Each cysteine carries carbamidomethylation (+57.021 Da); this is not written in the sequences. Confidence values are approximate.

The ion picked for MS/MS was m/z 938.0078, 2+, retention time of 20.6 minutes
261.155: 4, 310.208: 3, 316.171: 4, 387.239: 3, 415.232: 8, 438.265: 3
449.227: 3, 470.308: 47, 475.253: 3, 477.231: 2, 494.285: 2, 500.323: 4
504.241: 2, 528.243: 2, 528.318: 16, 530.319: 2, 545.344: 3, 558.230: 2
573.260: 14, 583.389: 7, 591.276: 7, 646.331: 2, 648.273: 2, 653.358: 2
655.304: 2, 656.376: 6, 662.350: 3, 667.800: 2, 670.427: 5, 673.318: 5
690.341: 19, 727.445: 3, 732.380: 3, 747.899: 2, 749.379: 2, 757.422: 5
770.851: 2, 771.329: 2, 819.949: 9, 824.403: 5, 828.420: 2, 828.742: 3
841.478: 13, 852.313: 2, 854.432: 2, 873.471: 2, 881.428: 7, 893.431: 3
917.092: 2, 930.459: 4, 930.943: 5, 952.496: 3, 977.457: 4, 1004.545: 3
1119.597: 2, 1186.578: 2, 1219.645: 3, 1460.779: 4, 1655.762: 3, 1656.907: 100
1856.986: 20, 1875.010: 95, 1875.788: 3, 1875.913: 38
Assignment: AFPVLQTNYNGSIPVVR
ID confidence: near certain, 99%
Monoisotopic mass: 1874.0050 Da | Mass error: -2.1 ppm | Protein match: Chromatin structure-remodeling complex protein RSC58 (RSC58, Q07979) | Residues: 475-491 | Taxon: Saccharomyces cerevisiae | Neutral mass: 1874.001 Da | Order taken from the database: A1-F2, P14-R17
Interpreted peaks: 316.171 -> b3 | 387.239 -> a4 | 415.232 -> b4 | 470.308 -> y4 | 500.323 -> a5 | 528.318 -> b5 | 583.389 -> y5 | 653.358 -> PVLQTN internal | 656.376 -> b6 | 670.427 -> y6 | 727.445 -> y7 | 757.422 -> b7 | 819.949 -> y15-H2O²⁺ | 841.478 -> y8 | 854.432 -> b8-NH3 | 1004.545 -> y9 | 1219.645 -> y11 | 1460.779 -> y13 | 1656.907 -> y15 | 1875.010 -> parent

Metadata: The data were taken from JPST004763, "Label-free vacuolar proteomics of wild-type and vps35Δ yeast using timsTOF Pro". Sample species: Saccharomyces cerevisiae. Experimental condition: strain: BY4741; material: isolated vacuoles; genotype: vps35 deletion; time: stationary phase. The digestion used trypsin. Spectrometer: timsTOF Pro.